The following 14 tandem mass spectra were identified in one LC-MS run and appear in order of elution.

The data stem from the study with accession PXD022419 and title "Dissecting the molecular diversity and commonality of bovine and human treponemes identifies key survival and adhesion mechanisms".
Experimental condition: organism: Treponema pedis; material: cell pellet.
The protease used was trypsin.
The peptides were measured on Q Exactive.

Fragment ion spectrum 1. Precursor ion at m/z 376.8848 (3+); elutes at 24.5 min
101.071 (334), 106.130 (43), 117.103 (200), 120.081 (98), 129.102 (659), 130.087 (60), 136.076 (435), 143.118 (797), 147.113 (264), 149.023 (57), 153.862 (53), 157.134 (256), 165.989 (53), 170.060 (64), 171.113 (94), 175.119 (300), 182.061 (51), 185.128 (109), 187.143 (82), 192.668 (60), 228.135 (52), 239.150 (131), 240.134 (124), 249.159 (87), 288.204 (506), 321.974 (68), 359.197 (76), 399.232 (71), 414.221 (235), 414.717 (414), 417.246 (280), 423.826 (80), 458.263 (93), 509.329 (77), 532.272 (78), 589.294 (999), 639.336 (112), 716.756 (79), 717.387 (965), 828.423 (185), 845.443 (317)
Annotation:
175.119 → y(1) +R
288.204 → y(2) +L
417.246 → y(3) +E
532.272 → y(4) +D
589.294 → y(5) +G
717.387 → y(6) +K
359.197 → y(6)^2+
845.443 → y(7) +Q
185.128 → b(2) +IA
399.232 → y(3)-H2O
828.423 → y(7)-NH3
414.221 → y(7)-H2O^2+
414.717 → y(7)-NH3^2+
157.134 → a(2)
143.118 → int. AV-CO
171.113 → int. AV
228.135 → int. VQ
101.071 → immonium Q
Proposed sequence: IAVQKGDELR
Assignment confidence: almost certain
Formula: C48H85N15O16
Error: +2.4 ppm

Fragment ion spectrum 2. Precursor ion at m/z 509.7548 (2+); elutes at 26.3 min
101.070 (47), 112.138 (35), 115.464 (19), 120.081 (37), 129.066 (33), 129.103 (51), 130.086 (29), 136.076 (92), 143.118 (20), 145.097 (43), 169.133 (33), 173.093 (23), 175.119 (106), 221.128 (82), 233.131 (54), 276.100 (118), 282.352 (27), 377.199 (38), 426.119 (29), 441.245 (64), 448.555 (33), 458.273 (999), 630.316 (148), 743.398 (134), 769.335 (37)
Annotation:
175.119 → y(1) +R
458.273 → y(4) +PSV
630.316 → y(6) +GD
743.398 → y(7) +L
129.066 → b(2) +GA
276.100 → b(3) +M(ox)
441.245 → y(4)-NH3
101.070 → a(2)
Proposed sequence: GAM(ox)LGDPSVR
Assignment confidence: almost certain
Formula: C41H71N13O15S
Error: +3.6 ppm

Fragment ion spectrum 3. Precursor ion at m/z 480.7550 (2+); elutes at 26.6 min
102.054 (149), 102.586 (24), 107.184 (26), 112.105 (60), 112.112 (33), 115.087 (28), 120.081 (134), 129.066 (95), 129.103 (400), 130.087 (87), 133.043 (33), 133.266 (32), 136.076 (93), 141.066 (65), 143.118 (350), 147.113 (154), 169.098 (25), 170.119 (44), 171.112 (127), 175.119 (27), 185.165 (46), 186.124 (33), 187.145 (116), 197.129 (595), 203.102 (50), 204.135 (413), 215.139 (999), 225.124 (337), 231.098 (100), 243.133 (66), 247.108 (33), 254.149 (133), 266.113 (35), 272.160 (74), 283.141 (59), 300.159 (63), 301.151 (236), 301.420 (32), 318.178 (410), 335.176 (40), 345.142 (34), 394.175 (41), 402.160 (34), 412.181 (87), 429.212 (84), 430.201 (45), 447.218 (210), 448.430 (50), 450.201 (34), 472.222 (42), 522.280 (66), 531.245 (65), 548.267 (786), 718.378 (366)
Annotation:
147.113 → y(1) +K
204.135 → y(2) +G
318.178 → y(3) +N
447.218 → y(4) +E
548.267 → y(5) +T
718.378 → y(7) +GL
243.133 → b(2) +EL
300.159 → b(3) +G
129.103 → y(1)-H2O
130.087 → y(1)-NH3
186.124 → y(2)-H2O
301.151 → y(3)-NH3
429.212 → y(4)-H2O
430.201 → y(4)-NH3
531.245 → y(5)-NH3
225.124 → b(2)-H2O
102.054 → a(1)
215.139 → a(2)
272.160 → a(3)
143.118 → int. LG-CO
171.112 → int. LG
203.102 → int. TE-CO
231.098 → int. TE
345.142 → int. TEN
402.160 → int. TENG
Proposed sequence: ELGLTENGK
Assignment confidence: almost certain
Formula: C40H69N11O16
Error: +3.2 ppm

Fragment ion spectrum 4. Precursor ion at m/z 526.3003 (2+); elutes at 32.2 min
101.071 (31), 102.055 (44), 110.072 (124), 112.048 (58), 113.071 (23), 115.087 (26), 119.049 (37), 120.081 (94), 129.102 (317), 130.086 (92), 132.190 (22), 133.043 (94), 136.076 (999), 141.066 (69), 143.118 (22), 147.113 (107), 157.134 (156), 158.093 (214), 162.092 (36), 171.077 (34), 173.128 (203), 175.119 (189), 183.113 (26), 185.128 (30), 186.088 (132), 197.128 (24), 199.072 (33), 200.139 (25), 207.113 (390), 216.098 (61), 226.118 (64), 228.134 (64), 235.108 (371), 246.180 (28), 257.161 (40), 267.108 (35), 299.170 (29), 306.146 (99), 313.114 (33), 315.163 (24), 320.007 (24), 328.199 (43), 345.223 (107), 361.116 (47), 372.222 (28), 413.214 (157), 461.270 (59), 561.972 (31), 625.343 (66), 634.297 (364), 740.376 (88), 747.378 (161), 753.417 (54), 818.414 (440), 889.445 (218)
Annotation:
147.113 → y(1) +K
753.417 → y(6)
186.088 → b(2) +NA
299.170 → b(3) +I
413.214 → b(4) +N
129.102 → y(1)-H2O
130.086 → y(1)-NH3
158.093 → a(2)
102.055 → immonium E
110.072 → immonium H
Proposed sequence: NAINLLHEK
Assignment confidence: highly likely
Formula: C46H78N14O14
Error: +3.7 ppm
Probably mixed in: YAALC(cam)EAVR [z=2] - y(1) 175.119, b(2) 235.108, b(3) 306.146, y(3) 345.223, y(5) 634.297, y(6) 747.378, y(7) 818.414

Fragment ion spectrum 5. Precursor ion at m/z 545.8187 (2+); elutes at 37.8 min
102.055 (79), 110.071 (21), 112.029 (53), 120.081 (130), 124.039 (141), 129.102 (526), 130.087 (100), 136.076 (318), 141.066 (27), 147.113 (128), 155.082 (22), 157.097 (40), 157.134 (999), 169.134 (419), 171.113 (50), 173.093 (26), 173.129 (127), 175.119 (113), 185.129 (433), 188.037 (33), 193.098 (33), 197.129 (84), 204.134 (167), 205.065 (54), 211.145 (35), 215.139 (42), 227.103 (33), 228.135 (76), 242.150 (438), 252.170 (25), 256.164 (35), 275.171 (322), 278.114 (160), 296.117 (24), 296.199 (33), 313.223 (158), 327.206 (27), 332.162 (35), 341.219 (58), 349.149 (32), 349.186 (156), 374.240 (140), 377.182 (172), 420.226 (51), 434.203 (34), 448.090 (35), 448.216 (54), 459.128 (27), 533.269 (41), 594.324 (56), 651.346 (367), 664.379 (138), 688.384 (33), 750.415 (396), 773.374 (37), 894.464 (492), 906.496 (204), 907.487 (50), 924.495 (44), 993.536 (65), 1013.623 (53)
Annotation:
147.113 → y(1) +K
204.134 → y(2) +G
275.171 → y(3) +A
374.240 → y(4) +V
594.324 → y(6) +GY
651.346 → y(7) +G
750.415 → y(8) +V
906.496 → y(10) +GV
185.129 → b(2) +AI
242.150 → b(3) +G
341.219 → b(4) +V
129.102 → y(1)-H2O
130.087 → y(1)-NH3
157.134 → a(2)
313.223 → a(4)
157.097 → int. GV
171.113 → int. IG
228.135 → int. VAG
256.164 → int. GVV
278.114 → int. GGY
377.182 → int. VGGY
136.076 → immonium Y
Proposed sequence: AIGVVGGYVAGK
Assignment confidence: almost certain
Formula: C50H83N13O14
Error: +4.2 ppm

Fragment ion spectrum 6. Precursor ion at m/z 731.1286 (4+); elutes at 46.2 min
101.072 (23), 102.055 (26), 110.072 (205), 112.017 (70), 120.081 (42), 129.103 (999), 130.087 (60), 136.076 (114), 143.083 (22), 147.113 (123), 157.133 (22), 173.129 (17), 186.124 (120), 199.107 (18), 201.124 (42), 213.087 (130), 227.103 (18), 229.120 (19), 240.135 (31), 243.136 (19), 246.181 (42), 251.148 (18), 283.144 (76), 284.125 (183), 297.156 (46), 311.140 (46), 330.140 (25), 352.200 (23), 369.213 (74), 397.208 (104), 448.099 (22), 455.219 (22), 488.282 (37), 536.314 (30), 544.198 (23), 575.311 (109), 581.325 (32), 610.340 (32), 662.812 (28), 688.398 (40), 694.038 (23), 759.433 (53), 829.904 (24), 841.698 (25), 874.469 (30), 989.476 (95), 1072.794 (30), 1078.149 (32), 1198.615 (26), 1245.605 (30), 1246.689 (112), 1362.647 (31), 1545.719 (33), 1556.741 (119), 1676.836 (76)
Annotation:
147.113 → y(1) +K
246.181 → y(2) +V
488.282 → y(5) +GNA
575.311 → y(6) +S
688.398 → y(7) +I
759.433 → y(8) +A
874.469 → y(9) +D
989.476 → y(10) +D
1246.689 → b(12)
1676.836 → b(16)
129.103 → y(1)-H2O
130.087 → y(1)-NH3
1545.719 → y(15)-NH3
829.904 → y(16)-NH3^2+
297.156 → b(3)-H2O
102.055 → a(1)
284.125 → int. PDA
330.140 → int. SGNA
352.200 → int. LTH
397.208 → int. PDAI
581.325 → int. PDAIIA
101.072 → immonium Q
110.072 → immonium H
Proposed sequence: EGKPDAIIALTHIDSDQKDDAISGNAVK
Assignment confidence: highly likely
Formula: C124H205N35O46
Error: +2.6 ppm

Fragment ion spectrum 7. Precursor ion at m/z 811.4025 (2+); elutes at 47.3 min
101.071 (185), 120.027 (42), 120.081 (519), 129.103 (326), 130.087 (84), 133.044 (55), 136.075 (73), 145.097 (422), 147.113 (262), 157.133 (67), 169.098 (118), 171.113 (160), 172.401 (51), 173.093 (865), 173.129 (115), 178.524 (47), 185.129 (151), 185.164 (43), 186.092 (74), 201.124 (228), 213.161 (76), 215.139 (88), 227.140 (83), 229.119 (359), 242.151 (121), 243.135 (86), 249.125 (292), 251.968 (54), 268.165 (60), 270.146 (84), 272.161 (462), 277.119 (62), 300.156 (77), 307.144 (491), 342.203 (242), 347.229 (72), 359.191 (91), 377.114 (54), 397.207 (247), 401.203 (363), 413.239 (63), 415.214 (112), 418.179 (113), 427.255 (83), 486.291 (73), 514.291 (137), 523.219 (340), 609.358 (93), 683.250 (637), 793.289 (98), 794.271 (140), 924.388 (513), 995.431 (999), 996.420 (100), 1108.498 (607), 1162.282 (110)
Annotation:
147.113 → y(1) +K
307.144 → y(2) +C(cam)
523.219 → y(4) +SE
683.250 → y(5) +C(cam)
924.388 → y(7) +LQ
995.431 → y(8) +A
173.093 → b(2) +TA
272.161 → b(3) +V
401.203 → b(4) +E
514.291 → b(5) +L
129.103 → y(1)-H2O
130.087 → y(1)-NH3
418.179 → y(3)-H2O
609.358 → b(6)-H2O
145.097 → a(2)
486.291 → a(5)
157.133 → int. IA-CO
171.113 → int. AV
185.129 → int. IA
201.124 → int. VE-CO
215.139 → int. EL-CO
229.119 → int. VE
242.151 → int. LQ
243.135 → int. EL
300.156 → int. AVE
342.203 → int. VEL
377.114 → int. C(cam)SE
413.239 → int. AVEL
427.255 → int. ELIA
101.071 → immonium Q
133.044 → immonium C(cam)
Proposed sequence: TAVELIALQC(cam)SEC(cam)K
Assignment confidence: almost certain
Formula: C67H116N18O24S2
Error: +3.3 ppm

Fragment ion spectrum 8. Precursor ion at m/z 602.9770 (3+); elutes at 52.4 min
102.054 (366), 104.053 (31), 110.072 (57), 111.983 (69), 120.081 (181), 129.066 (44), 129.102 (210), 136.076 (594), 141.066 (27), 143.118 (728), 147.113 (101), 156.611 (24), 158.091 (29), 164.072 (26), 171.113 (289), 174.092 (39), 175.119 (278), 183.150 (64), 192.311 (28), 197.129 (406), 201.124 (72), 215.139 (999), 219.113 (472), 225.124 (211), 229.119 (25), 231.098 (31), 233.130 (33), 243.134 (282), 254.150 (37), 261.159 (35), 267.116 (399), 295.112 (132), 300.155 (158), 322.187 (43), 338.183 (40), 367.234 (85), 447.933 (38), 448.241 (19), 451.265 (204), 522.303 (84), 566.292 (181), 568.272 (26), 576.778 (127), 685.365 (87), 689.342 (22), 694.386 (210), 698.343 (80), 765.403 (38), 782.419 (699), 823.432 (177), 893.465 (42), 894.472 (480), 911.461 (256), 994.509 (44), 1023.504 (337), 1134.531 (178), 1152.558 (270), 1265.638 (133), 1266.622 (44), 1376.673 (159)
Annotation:
175.119 → y(1) +R
338.183 → y(2) +Y
451.265 → y(3) +I
566.292 → y(4) +D
694.386 → y(5) +K
823.432 → y(6) +E
894.472 → y(7) +A
1023.504 → y(8) +E
1152.558 → y(9) +E
576.778 → y(9)^2+
1265.638 → y(10) +I
243.134 → b(2) +EL
300.155 → b(3) +G
158.091 → y(1)-NH3
1134.531 → y(9)-H2O
568.272 → y(9)-NH3^2+
1376.673 → y(11)-H2O
225.124 → b(2)-H2O
102.054 → a(1)
215.139 → a(2)
143.118 → int. LG-CO
171.113 → int. LG
201.124 → int. DI-CO
229.119 → int. DI
136.076 → immonium Y
Proposed sequence: ELGIEIEEAEKDIYR
Assignment confidence: almost certain
Formula: C79H127N19O29
Error: +2.5 ppm
Probably mixed in: YMEPYSIFR [z=2] - b(2) 295.112, y(2) 322.187, y(4) 522.303, y(5) 685.365, y(6) 782.419, y(7) 911.461

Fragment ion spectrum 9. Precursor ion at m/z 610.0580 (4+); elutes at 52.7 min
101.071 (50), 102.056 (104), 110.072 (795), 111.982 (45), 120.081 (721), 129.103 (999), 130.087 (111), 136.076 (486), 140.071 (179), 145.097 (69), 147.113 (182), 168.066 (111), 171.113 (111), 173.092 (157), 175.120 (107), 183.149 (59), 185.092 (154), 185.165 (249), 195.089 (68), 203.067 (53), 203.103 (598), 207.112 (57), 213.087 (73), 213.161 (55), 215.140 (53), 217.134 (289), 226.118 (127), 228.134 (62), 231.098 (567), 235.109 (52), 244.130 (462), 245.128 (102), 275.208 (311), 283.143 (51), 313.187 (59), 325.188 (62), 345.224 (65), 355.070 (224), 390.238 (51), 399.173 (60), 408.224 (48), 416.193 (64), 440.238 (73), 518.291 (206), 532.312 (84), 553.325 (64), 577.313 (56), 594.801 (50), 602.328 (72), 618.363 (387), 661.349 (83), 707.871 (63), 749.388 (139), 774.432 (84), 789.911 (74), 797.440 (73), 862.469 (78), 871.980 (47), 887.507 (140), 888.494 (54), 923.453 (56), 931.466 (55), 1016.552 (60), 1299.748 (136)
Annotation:
147.113 → y(1) +K
275.208 → y(2) +K
390.238 → y(3) +D
532.312 → y(5) +AA
661.349 → y(6) +E
774.432 → y(7) +I
887.507 → y(8) +I
1016.552 → y(9) +E
577.313 → y(10)^2+ +H
707.871 → y(12)^2+ +FN
931.466 → y(16)^2+
231.098 → b(2) +TE
129.103 → y(1)-H2O
130.087 → y(1)-NH3
213.087 → b(2)-H2O
203.103 → a(2)
217.134 → int. PF-CO
228.134 → int. NL
244.130 → int. DK
245.128 → int. PF
416.193 → int. PFGN
102.056 → immonium E
110.072 → immonium H
120.081 → immonium F
136.076 → immonium Y
Proposed sequence: TETPFGNLYFNHEIIEAADKK
Assignment confidence: almost certain
Formula: C111H165N27O35
Error: +2.8 ppm

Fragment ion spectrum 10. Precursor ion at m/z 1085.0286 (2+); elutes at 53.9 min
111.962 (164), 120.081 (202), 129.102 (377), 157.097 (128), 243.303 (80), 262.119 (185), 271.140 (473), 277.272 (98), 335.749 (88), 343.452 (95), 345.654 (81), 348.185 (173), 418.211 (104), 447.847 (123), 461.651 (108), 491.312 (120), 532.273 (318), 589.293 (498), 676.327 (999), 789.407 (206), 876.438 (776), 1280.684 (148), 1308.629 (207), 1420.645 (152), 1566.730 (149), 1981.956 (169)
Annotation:
348.185 → y(4)
532.273 → y(6) +PS
589.293 → y(7) +G
676.327 → y(8) +S
789.407 → y(9) +I
876.438 → y(10) +S
1308.629 → y(14)
157.097 → b(2) +GV
271.140 → b(3) +N
418.211 → b(4) +F
129.102 → a(2)
262.119 → int. NF
120.081 → immonium F
Proposed sequence: GVNFSVEQGEFVSISGPSGSGK
Assignment confidence: highly likely
Formula: C94H145N25O34
Error: +1.9 ppm

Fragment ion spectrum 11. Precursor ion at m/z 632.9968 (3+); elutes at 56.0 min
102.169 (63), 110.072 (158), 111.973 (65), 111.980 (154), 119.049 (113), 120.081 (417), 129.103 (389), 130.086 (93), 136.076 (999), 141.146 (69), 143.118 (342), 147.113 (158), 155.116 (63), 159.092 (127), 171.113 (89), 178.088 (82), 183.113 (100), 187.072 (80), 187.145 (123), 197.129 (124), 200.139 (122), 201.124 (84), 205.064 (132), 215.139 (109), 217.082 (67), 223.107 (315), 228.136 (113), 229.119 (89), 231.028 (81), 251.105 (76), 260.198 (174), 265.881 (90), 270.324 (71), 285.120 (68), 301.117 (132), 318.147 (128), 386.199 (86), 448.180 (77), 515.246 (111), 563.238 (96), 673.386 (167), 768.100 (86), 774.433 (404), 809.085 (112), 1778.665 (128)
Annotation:
147.113 → y(1) +K
260.198 → y(2) +L
187.145 → y(3)^2+ +L
673.386 → y(6) +GEN
774.433 → y(7) +T
251.105 → b(2) +YS
129.103 → y(1)-H2O
130.086 → y(1)-NH3
448.180 → b(4)-H2O
223.107 → a(2)
301.117 → int. GEN
318.147 → int. LM(ox)G
136.076 → immonium Y
Proposed sequence: YSNTLM(ox)GINITGENLLK
Assignment confidence: highly likely
Formula: C82H137N21O28S
Error: +1.2 ppm

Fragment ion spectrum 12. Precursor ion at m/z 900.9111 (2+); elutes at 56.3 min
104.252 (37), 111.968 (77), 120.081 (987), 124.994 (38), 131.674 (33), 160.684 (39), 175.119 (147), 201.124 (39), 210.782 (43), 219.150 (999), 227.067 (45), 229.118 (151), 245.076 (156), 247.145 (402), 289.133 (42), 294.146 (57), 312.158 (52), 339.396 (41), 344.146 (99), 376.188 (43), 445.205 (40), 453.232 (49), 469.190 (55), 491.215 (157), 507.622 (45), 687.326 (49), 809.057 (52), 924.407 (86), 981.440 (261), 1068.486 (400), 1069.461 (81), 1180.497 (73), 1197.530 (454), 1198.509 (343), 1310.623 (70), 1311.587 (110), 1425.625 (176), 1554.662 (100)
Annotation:
175.119 → y(1) +R
453.232 → y(3) +FM
924.407 → y(7)
981.440 → y(8) +G
1068.486 → y(9) +S
1197.530 → y(10) +E
1310.623 → y(11) +I
1425.625 → y(12) +D
1554.662 → y(13) +E
247.145 → b(2) +FV
376.188 → b(3) +E
491.215 → b(4) +D
289.133 → y(2)-NH3
1180.497 → y(10)-NH3
219.150 → a(2)
201.124 → int. VE-CO
227.067 → int. ED-H2O
229.118 → int. VE
245.076 → int. ED
344.146 → int. VED
120.081 → immonium F
Proposed sequence: FVEDIESGNVEEFMR
Assignment confidence: almost certain
Formula: C78H117N19O28S
Error: +2.2 ppm

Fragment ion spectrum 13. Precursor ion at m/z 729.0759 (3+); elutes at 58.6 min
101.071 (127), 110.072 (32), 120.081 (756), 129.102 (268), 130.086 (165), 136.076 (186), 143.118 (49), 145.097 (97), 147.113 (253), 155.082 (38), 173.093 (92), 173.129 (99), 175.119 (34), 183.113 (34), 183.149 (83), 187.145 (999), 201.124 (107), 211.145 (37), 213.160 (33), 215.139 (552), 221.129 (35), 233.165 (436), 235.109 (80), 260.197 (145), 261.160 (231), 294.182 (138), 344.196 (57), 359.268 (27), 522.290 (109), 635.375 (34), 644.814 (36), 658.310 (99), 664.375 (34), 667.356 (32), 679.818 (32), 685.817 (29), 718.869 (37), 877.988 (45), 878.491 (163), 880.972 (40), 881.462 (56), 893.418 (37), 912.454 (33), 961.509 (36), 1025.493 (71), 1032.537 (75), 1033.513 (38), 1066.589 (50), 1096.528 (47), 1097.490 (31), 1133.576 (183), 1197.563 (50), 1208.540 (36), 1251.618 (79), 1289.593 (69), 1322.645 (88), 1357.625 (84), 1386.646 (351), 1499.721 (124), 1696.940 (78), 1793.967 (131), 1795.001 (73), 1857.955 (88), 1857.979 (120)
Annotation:
147.113 → y(1) +K
260.197 → y(2) +L
359.268 → y(3) +V
880.972 → y(15)^2+
1857.979 → y(16) +P
215.139 → b(2) +TI
129.102 → y(1)-H2O
130.086 → y(1)-NH3
1696.940 → y(15)-CH4SO
187.145 → a(2)
101.071 → immonium Q
120.081 → immonium F
Proposed sequence: TILPPFDRDLAM(ox)QQALVLK
Assignment confidence: highly likely
Formula: C99H165N25O28S
Error: +3.8 ppm

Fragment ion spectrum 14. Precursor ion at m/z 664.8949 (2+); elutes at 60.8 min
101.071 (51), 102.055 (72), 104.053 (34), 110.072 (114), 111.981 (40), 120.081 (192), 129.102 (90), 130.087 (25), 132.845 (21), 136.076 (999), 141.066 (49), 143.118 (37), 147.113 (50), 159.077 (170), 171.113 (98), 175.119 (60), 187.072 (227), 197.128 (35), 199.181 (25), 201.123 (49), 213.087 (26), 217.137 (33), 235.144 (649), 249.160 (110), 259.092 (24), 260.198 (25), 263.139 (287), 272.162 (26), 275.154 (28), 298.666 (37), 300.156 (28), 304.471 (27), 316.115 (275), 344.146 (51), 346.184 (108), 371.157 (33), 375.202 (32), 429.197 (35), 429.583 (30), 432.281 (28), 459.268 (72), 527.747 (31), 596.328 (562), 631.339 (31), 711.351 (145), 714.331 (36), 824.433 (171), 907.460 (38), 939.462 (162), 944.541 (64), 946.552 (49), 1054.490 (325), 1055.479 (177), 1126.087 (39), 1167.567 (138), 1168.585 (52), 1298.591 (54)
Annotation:
147.113 → y(1) +K
631.339 → y(5)
944.541 → y(8) +TVL
159.077 → b(2) +TG
272.162 → b(3) +L
129.102 → y(1)-H2O
130.087 → y(1)-NH3
141.066 → b(2)-H2O
101.071 → immonium Q
102.055 → immonium E
Proposed sequence: TGLLTVLLQNEK
Assignment confidence: highly likely
Formula: C59H105N15O19
Error: +3.1 ppm